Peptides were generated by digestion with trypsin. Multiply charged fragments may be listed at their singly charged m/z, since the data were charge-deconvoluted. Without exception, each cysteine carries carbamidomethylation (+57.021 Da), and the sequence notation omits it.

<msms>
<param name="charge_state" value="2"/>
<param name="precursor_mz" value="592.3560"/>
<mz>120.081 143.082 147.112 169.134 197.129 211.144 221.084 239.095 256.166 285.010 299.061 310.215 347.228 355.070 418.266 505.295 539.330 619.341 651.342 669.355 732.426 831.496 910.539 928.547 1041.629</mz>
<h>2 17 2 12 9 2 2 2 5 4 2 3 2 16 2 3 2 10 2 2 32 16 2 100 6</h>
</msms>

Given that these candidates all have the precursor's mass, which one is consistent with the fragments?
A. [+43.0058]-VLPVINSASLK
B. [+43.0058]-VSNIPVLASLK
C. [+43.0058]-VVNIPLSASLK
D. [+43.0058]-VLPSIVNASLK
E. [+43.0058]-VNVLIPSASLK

A
Per candidate, the matched b and y ions number 11 for A, 5 for B, 6 for C, 8 for D and 6 for E.

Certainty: high
Fragment assignments:
143.082 → b1
147.112 → y1
169.134 → PV-28 internal
197.129 → PV internal
211.144 → LP internal
256.166 → b2
310.215 → LPV internal
347.228 → y3
418.266 → y4
505.295 → y5
619.341 → y6
732.426 → y7
831.496 → y8
910.539 → y9-18
928.547 → y9
1041.629 → y10